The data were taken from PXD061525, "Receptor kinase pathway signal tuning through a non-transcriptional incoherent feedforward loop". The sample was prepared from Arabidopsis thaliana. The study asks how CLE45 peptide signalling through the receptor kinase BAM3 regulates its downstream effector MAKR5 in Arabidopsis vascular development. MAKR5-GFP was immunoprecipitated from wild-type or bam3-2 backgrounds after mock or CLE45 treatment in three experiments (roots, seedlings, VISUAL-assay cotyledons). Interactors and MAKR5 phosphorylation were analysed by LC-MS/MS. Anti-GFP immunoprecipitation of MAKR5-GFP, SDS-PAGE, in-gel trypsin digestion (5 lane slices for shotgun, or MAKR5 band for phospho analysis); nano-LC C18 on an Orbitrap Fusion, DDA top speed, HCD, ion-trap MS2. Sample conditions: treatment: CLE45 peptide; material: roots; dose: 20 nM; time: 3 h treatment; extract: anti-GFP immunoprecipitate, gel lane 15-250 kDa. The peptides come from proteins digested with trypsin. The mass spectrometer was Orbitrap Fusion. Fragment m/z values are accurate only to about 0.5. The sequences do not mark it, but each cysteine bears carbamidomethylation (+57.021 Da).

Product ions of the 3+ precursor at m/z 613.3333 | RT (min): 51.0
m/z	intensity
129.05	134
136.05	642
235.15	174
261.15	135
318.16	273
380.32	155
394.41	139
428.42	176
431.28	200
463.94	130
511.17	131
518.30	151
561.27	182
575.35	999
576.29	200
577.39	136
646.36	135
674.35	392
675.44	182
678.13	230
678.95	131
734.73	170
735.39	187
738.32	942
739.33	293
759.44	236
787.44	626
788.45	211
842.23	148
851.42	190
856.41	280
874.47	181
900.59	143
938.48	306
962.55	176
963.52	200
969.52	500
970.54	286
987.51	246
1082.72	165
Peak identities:
129.05,y1-H2O+
136.05,immonium Y
261.15,y2+
318.16,y3+
394.41,b6++
431.28,y4+
511.17,b4+
518.30,y5+
575.35,y6+
576.29,y6+ 13C
646.36,a5+
674.35,b5+
675.44,b5+ 13C
738.32,y7+
739.33,y7+ 13C
759.44,a6+
787.44,b6+
788.45,b6+ 13C
851.42,y8+
900.59,b7+
938.48,y9+
969.52,b8-H2O+
970.54,b8-H2O+ 13C
987.51,b8+
Ranked matches:
- IPYHYLLSLYGSLGNK [0.99]
Modified residues: none
Chemical formula: C88H132N20O23
Theoretical neutral mass: 1836.9774 Da
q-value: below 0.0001
Order not shown by the fragments: I1-H4, N15-K16